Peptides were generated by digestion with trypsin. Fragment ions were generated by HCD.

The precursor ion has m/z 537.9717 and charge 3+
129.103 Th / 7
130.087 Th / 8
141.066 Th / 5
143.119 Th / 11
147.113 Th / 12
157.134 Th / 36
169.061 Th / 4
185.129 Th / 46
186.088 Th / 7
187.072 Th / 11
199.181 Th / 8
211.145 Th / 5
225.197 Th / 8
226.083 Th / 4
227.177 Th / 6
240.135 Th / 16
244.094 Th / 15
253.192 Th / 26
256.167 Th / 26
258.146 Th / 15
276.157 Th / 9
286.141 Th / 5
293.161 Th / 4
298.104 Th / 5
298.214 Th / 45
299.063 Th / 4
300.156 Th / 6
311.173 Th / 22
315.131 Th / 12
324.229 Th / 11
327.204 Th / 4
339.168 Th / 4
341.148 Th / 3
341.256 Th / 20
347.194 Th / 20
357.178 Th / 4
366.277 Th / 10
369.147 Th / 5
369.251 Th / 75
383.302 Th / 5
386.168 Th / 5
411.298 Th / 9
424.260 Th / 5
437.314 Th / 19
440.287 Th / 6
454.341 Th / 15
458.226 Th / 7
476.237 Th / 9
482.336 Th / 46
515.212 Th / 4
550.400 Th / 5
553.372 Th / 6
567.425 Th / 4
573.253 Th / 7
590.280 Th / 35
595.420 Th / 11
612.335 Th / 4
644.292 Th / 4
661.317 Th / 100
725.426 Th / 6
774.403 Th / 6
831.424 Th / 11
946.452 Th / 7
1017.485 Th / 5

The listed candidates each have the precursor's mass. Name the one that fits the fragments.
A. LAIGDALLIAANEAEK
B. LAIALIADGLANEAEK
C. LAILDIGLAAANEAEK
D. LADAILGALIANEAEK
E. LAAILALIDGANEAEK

Candidate B. Matched b and y ions: 8 for A, 15 for B, 9 for C, 10 for D and 12 for E.

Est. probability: 0.99
Peak identities:
129.10 y(1)-H2O
130.09 y(1)-NH3
147.11 y(1)
157.13 a(2)
185.13 b(2)
186.09 AN internal
187.07 AD internal
199.18 LI-CO internal
226.08 NE-H2O internal
227.18 LI internal
244.09 NE internal
256.17 AIA internal
258.15 y(2)-H2O
276.16 y(2)
286.14 DGL internal
298.21 b(3)
300.16 IAD internal
315.13 ANE internal
341.26 a(4)
347.19 y(3)
357.18 IADG internal
369.25 b(4)
386.17 ANEA internal
411.30 IALI internal
454.34 a(5)
458.23 y(4)-H2O
476.24 y(4)
482.34 b(5)
567.43 a(6)
573.25 y(5)-NH3
590.28 y(5)
595.42 b(6)
644.29 y(6)-NH3
661.32 y(6)
774.40 y(7)
831.42 y(8)
946.45 y(9)
1017.49 y(10)